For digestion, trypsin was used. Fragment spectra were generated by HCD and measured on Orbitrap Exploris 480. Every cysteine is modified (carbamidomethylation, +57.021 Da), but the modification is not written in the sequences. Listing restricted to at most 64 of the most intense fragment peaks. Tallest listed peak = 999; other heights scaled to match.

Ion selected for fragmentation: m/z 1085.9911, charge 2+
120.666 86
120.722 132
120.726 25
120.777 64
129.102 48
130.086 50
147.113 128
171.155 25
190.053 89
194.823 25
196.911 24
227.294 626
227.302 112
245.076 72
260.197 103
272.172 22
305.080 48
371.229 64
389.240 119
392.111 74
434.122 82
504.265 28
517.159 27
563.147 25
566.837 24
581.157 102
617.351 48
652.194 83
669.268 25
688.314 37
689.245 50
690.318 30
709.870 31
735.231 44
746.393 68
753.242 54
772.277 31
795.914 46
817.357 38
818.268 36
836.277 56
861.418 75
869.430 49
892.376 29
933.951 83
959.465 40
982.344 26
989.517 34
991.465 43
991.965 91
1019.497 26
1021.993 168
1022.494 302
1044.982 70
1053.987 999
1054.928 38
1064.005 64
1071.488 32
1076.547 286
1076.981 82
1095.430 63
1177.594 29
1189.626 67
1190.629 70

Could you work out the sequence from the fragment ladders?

Precursor (2+) at m/z 1085.9911: neutral mass 2169.968 Da.

y series (read from the C-terminus; start 19.018, water plus a proton):
y1 147.113: +128.095 = K
y2 260.197: +113.084 = L/I
y3 389.240: +129.043 = E
y4 504.265: +115.025 = D
y5 617.351: +113.086 = L/I
y6 746.393: +129.042 = E
y7 861.418: +115.025 = D
y8 989.517: +128.099 = K
y9 1076.547: +87.030 = S
y10 1189.626: +113.079 = L/I
Last y -> MH+ (whole peptide): 981.35 = a gap of unknown composition

Series: b; read from: N-terminus; start: a proton (1.007):
b1 190.053: +189.046 = M(+15.99) with the terminal +42.01
b2 305.080: +115.027 = D
b3 434.122: +129.042 = E
b4 581.157: +147.035 = M(+15.99)
b5 652.194: +71.037 = A
b6 753.242: +101.048 = T
b8 982.344: +229.102 = a gap, perhaps Q + T
b9 1095.430: +113.086 = L/I

These steps get as far as [+42.0106]-M[+15.9949]DEM[+15.9949]AT[229.102]LSKDELDELK, leaving the gaps open. L = Leu or Ile.

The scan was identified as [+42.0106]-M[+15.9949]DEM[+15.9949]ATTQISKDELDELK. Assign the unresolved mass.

TQ accounts for the 229.102 gap (calc. 229.106).
Calculated mass 2169.966 Da; observed 2169.968 Da.

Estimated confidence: 99%
Matched peaks: precursor-CH4SO++ 1053.99; y9 1076.55; y1 147.11; y3 389.24; y2 260.20; b4 581.16; y17++ isotope 991.97; b1 190.05; b5 652.19; y16++ 933.95; b3 434.12; precursor-H2O++ 1076.98; y7 861.42; internal DEM[+15.9949] 392.11; y10 isotope 1190.63; y6 746.39; y10 1189.63; y3-H2O 371.23; b9 1095.43; b7-H2O 836.28; b6 753.24; y1-NH3 130.09; b6-CH4SO 689.25; y15++ 869.43; y1-H2O 129.10; b2 305.08; y5 617.35; y14++ 795.91; b6-H2O 735.23; y17++ 991.47; y17-CH4SO++ 959.47; y8 989.52; y12++ 709.87; y4 504.27; b4-CH4SO 517.16; b8 982.34; b4-H2O 563.15